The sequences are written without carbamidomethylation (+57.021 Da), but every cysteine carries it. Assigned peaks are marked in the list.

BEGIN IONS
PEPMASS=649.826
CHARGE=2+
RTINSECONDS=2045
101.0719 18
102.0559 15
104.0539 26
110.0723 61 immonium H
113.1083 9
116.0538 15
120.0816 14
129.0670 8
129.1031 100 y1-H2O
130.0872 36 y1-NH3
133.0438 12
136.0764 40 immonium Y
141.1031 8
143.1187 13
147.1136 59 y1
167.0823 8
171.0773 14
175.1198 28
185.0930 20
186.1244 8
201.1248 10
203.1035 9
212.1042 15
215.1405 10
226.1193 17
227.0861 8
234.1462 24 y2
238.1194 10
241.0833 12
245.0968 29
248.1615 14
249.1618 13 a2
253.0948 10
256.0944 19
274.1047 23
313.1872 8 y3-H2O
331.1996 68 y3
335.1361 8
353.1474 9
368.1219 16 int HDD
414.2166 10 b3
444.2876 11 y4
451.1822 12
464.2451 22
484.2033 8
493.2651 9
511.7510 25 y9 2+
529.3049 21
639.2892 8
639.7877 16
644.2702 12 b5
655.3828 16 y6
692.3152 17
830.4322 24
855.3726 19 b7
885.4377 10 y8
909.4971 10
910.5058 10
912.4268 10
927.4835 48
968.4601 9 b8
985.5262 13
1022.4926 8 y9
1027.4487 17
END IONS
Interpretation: IYHDDPNIPSK 0.99
PTMs: none; Intensity explained: 45%; From protein: Actin-related protein 2/3 complex subunit 3 (ARC18, Q59WT0); Measured neutral mass: 1297.637 Da; Residues whose order the peaks leave open: I1-Y2, P6-N7

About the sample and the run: Organism: Candida albicans. Proteolytic enzyme: trypsin. For these measurements the instrument was LTQ Orbitrap Elite and fragmentation was done by HCD.